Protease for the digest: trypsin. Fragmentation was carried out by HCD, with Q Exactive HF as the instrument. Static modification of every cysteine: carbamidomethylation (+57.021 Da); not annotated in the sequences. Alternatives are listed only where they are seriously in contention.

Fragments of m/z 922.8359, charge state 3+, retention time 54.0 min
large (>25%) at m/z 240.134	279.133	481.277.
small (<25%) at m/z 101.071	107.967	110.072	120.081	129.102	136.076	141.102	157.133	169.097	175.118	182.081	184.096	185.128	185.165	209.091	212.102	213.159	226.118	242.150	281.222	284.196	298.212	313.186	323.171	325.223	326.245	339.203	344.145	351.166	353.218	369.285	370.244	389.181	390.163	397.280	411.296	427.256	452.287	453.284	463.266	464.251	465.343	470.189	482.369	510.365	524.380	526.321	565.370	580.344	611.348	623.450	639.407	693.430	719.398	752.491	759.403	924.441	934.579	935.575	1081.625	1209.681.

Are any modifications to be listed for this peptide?
Yes, as follows: succinylation on K12.

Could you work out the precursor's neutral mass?
Evaluating 3 × (m/z − 1.00728) gives 2765.486 Da.

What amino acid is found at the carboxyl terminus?
Residue: tyrosine (Y).

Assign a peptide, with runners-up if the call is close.
#1 VLIALLESNQQK[+100.0160]DGSVLVPAALQPY [0.90]

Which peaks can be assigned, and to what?
279.133 -> y2 | 481.277 -> int PAALQ | 240.134 -> int PAA | 353.218 -> int PAAL | 397.280 -> b4 | 213.159 -> b2 | 510.365 -> b5 | 169.097 -> int PA | 326.245 -> b3 | 623.450 -> b6 | 182.081 -> y1 | 185.165 -> a2 | 389.181 -> y3-H2O | 752.491 -> b7 | 136.076 -> imm. Y | 759.403 -> y7 | 185.128 -> int IA | 298.212 -> int LIA | 141.102 -> int PA-CO | 411.296 -> int LIAL | 242.150 -> int LQ | 313.186 -> int ALQ | 101.071 -> imm. Q | 482.369 -> a5 | 390.163 -> y3-NH3 | 157.133 -> int IA-CO | 339.203 -> int LQP | 369.285 -> a4 | 1081.625 -> b10 | 719.398 -> b12(2+) | 226.118 -> int QP | 1209.681 -> b11 | 427.256 -> int ALLE | 344.145 -> int K[+100.0160]D

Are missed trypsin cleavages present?
There are none.

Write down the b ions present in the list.
b2, b3, b4, b5, b6, b7, b10, b11 and b12.

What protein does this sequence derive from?
Serine--tRNA ligase, mitochondrial (Sars2, Q9JJL8), residues 460 to 484.

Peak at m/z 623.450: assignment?
The ion at m/z 623.450 is b6, corresponding to the first 6 residues (VLIALL), charge 1+.